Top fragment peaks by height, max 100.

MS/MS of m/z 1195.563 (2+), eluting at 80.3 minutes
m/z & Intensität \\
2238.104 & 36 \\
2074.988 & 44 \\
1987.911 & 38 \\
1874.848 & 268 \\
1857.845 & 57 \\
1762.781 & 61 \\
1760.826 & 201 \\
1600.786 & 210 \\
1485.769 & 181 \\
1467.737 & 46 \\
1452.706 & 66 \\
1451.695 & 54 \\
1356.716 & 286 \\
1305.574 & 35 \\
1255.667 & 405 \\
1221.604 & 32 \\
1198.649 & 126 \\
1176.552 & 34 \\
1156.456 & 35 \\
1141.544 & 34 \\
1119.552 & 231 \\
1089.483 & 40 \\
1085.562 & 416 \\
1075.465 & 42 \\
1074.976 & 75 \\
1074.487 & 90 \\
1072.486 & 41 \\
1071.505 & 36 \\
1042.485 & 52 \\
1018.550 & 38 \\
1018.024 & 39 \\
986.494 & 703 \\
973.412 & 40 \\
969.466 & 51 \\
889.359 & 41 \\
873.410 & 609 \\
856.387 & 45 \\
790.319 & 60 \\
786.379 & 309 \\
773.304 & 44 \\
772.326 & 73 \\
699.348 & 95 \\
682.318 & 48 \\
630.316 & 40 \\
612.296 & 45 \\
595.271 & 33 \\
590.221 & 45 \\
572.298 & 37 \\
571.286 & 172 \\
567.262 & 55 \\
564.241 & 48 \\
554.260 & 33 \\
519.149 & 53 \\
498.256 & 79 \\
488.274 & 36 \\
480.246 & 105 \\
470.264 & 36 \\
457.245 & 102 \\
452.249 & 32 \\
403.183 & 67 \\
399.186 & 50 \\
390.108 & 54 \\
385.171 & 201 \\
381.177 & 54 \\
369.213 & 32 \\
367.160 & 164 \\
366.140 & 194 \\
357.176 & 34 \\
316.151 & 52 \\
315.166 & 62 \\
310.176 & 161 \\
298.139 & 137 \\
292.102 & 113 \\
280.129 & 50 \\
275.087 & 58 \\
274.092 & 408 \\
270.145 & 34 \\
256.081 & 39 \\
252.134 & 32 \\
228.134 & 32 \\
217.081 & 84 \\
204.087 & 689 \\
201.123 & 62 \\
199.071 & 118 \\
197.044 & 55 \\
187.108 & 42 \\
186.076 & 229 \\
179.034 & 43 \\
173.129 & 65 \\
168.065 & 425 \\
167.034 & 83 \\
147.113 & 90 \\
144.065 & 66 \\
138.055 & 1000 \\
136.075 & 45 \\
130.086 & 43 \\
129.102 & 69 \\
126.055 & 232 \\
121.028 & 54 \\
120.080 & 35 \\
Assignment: ESVSLNC(cam)DETGLVLSSQNFYK, 0.99
Modifications: carbamidomethylation on C7
Theoretical neutral mass: 2389.1108 Da
Intensity explained: 51%
Cleavages seen: 19 of 20
Neutral mass: 2389.111 Da
Peaks accounted for: 120.080 is immonium F, 129.102 is y1-H2O, 130.086 is y1-NH3, 136.075 is immonium Y, 147.113 is y1, 173.129 is int. SL-CO, 187.108 is int. SV, 199.071 is b2-H2O, 201.123 is int. SL, 217.081 is b2, 228.134 is int. LN, 298.139 is b3-H2O, 310.176 is y2, 315.166 is int. SLN, 316.151 is b3, 385.171 is b4-H2O, 390.108 is int. NC(cam)D, 403.183 is b4, 457.245 is y3, 498.256 is b5-H2O, 519.149 is int. NC(cam)DE, 554.260 is y4-NH3, 571.286 is y4, 612.296 is b6-H2O, 630.316 is b6, 682.318 is y5-NH3, 699.348 is y5, 772.326 is b7-H2O, 786.379 is y6, 856.387 is y7-NH3, 873.410 is y7, 969.466 is y8-NH3, 986.494 is y8, 1085.562 is y9, 1198.649 is y10, 1255.667 is y11, 1305.574 is b12, 1356.716 is y12, 1467.737 is y13-H2O, 1485.769 is y13, 1600.786 is y14, 1760.826 is y15, 1857.845 is y16-NH3, 1874.848 is y16, 2074.988 is y18

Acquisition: The origin of the sample is Dicentrarchus labrax. Conditions of this sample: material: blood serum. The enzyme used for digestion was trypsin. The experiment used Orbitrap Exploris 480 as its mass spectrometer.